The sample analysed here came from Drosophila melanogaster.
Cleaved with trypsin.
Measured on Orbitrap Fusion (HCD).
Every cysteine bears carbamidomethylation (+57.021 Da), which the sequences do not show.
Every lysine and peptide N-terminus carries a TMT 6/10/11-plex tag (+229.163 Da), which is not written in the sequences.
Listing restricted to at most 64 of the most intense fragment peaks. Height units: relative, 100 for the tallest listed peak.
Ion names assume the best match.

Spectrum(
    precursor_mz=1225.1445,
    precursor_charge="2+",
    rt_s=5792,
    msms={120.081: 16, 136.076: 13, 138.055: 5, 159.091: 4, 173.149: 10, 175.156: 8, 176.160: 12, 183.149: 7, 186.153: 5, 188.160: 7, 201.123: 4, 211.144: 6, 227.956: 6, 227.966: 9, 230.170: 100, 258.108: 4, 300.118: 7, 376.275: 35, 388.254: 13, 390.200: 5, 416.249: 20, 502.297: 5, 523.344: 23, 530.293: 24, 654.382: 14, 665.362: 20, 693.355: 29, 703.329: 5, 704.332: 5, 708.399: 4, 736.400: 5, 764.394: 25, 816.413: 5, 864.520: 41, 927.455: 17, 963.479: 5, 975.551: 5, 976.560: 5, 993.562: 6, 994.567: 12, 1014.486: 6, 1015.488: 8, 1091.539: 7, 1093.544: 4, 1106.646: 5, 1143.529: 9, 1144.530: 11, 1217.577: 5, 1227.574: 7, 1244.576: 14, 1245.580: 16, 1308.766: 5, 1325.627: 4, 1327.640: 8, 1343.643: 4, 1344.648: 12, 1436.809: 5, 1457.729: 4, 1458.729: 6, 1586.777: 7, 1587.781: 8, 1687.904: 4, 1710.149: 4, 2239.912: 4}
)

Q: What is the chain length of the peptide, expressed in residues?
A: Length: 16 residues.

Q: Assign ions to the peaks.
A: y1 +K at 376.275; y2 +F at 523.344; y3 +M at 654.382; y5 +PL at 864.520; y6 +E at 993.562; y7 +I at 1106.646; b1 +W at 416.249; b2 +N at 530.293; b3 +Y at 693.355; b4 +A at 764.394; b5 +Y at 927.455; b6 +S at 1014.486; b7 +E at 1143.529; b8 +T at 1244.576; b9 +V at 1343.643; y6-18 at 975.551; b9-18 at 1325.627; a1 at 388.254; a2 at 502.297; a3 at 665.362; a4 at 736.400; int(PL-28) at 183.149; int(TV) at 201.123; int(PL) at 211.144; Imm-F at 120.081; Imm-Y at 136.076; Imm-W at 159.091; intact tag at 230.170; y6-18 iso1 at 976.560; b7 iso1 at 1144.530; b8 iso1 at 1245.580

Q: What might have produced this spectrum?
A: WNYAYSETVIEPLMFK
Conf.: 0.99

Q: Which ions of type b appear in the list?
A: b1, b2, b3, b4, b5, b6, b7, b8 and b9.

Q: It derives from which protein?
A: Eukaryotic translation initiation factor 3 subunit A (eIF3a, Q9VN25), residues 40 to 55.

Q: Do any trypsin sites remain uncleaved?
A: No missed cleavages.